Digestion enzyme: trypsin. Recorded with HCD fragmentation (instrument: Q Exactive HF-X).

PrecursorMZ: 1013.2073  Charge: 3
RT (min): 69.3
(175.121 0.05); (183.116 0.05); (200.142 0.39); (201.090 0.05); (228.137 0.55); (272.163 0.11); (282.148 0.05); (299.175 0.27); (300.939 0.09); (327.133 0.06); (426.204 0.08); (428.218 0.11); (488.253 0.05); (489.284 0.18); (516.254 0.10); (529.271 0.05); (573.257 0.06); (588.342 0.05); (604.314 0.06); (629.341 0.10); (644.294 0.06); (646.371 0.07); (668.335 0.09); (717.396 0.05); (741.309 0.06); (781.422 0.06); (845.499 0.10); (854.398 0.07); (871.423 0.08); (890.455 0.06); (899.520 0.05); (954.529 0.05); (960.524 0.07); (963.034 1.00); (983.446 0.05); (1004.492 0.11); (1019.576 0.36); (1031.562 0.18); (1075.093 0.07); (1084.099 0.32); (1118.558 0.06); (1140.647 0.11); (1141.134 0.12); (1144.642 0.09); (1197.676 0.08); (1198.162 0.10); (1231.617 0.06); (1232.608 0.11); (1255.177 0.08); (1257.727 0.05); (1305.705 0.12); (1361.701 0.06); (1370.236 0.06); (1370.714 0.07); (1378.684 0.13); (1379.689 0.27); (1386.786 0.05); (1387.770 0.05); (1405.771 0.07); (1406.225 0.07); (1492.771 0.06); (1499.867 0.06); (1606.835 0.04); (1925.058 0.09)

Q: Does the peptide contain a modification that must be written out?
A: Nope.

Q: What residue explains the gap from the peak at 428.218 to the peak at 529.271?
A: The two peaks differ by 101.053; this matches threonine (T), residue mass 101.048.

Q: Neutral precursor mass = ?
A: Neutral mass: 3036.600 Da; formula: (m/z − 1.00728) × 3.

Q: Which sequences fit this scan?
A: NLAETDNLEIPNDVLELIADKIDSNIR
Confidence in the match: confident

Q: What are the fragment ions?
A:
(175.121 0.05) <y_1>; (183.116 0.05) <unassigned>; (200.142 0.39) <a_2>; (201.090 0.05) <internal-AE>; (228.137 0.55) <b_2>; (272.163 0.11) <unassigned>; (282.148 0.05) <b_3-NH3>; (299.175 0.27) <b_3>; (300.939 0.09) <unassigned>; (327.133 0.06) <internal-PND>; (426.204 0.08) <internal-PNDV>; (428.218 0.11) <b_4>; (488.253 0.05) <unassigned>; (489.284 0.18) <y_4>; (516.254 0.10) <unassigned>; (529.271 0.05) <b_5>; (573.257 0.06) <unassigned>; (588.342 0.05) <unassigned>; (604.314 0.06) <y_5>; (629.341 0.10) <unassigned>; (644.294 0.06) <b_6>; (646.371 0.07) <unassigned>; (668.335 0.09) <internal-PNDVLE>; (717.396 0.05) <y_6>; (741.309 0.06) <b_7-NH3>; (781.422 0.06) <unassigned>; (845.499 0.10) <y_7>; (854.398 0.07) <b_8-NH3>; (871.423 0.08) <b_8>; (890.455 0.06) <unassigned>; (899.520 0.05) <unassigned>; (954.529 0.05) <y_17-NH3++>; (960.524 0.07) <y_8>; (963.034 1.00) <y_17++>; (983.446 0.05) <b_9-NH3>; (1004.492 0.11) <unassigned>; (1019.576 0.36) <y_18++>; (1031.562 0.18) <y_9>; (1075.093 0.07) <y_19-H2O++>; (1084.099 0.32) <y_19++>; (1118.558 0.06) <unassigned>; (1140.647 0.11) <y_20++>; (1141.134 0.12) <unassigned>; (1144.642 0.09) <y_10>; (1197.676 0.08) <unassigned>; (1198.162 0.10) <unassigned>; (1231.617 0.06) <unassigned>; (1232.608 0.11) <unassigned>; (1255.177 0.08) <y_22++>; (1257.727 0.05) <y_11>; (1305.705 0.12) <y_23++>; (1361.701 0.06) <y_24-NH3++>; (1370.236 0.06) <y_24++>; (1370.714 0.07) <unassigned>; (1378.684 0.13) <unassigned>; (1379.689 0.27) <unassigned>; (1386.786 0.05) <y_12>; (1387.770 0.05) <unassigned>; (1405.771 0.07) <unassigned>; (1406.225 0.07) <unassigned>; (1492.771 0.06) <unassigned>; (1499.867 0.06) <y_13>; (1606.835 0.04) <unassigned>; (1925.058 0.09) <y_17>

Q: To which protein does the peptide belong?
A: Chromosomal replication initiator protein DnaA (dnaA, A0AB35FZ27, Leuconostoc gelidum), residues 287 to 313 (not unique: other genes encoding it, 1).